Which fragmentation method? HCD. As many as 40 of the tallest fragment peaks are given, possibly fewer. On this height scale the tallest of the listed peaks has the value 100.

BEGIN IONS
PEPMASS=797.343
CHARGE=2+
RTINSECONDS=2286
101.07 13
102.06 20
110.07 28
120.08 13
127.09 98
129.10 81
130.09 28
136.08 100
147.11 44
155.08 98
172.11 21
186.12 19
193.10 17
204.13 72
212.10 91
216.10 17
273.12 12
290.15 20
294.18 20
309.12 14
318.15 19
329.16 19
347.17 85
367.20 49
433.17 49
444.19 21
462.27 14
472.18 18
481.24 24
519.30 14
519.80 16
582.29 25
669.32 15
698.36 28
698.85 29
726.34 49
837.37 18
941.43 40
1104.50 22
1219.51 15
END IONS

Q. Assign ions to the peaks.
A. {"imm. Q": 101.07, "a2": 127.09, "y1-H2O": 129.10, "y1-NH3": 130.09, "imm. Y": 136.08, "y1": 147.11, "b2": 155.08, "y2-H2O": 186.12, "y2": 204.13, "b3": 212.10, "internal SQ": 216.10, "internal PGY": 318.15, "y3": 367.20, "internal PGYD": 433.17, "b5-H2O": 472.18, "y4": 481.24, "y5": 582.29, "y6": 669.32, "y7": 726.34, "y8-NH3": 837.37, "y9": 941.43, "y10": 1104.50, "y11": 1219.51}

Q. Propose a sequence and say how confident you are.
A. GPGYDYSQGSTNYGK
Confidence: 99%
Other contenders: none

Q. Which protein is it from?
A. Heterogeneous nuclear ribonucleoprotein A/B (HNRNPAB, Q99729), residues 304 to 318.